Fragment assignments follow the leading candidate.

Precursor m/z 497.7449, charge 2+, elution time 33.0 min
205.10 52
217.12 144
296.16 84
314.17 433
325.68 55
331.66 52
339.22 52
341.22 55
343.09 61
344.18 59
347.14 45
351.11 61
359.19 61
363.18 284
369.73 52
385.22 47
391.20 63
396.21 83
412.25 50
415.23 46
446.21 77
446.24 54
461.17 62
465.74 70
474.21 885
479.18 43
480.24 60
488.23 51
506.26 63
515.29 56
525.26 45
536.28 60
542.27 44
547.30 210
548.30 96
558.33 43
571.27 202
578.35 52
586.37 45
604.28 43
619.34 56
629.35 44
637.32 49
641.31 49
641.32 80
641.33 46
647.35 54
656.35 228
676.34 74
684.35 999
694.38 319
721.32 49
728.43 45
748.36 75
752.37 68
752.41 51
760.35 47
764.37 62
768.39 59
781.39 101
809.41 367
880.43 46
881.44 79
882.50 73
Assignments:
y5	547.30
y6 +F	694.38
y7 +D	809.41
y8 +A	880.43
Call: GGADFTDIAK (good)
PTMs: none
Elemental formula: C43H67N11O16
Explained intensity: 13%
Bond coverage: 4 of 9
Measured neutral mass: 993.475 Da
Order not shown by the fragments: T6-K10

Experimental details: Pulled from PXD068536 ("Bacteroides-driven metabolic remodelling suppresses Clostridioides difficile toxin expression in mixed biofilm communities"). Source organism: Phocaeicola dorei CL02T00C15. The study asks how Bacteroides species change Clostridioides difficile toxin expression in mixed biofilms. Proteomics compares Phocaeicola (Bacteroides) dorei biofilms grown alone with biofilms co-cultured with C. difficile, three biological replicates each. Experimental condition: strain: CL02T00C15; medium: SAB+ broth. The digestion used trypsin. Acquired on timsTOF Pro.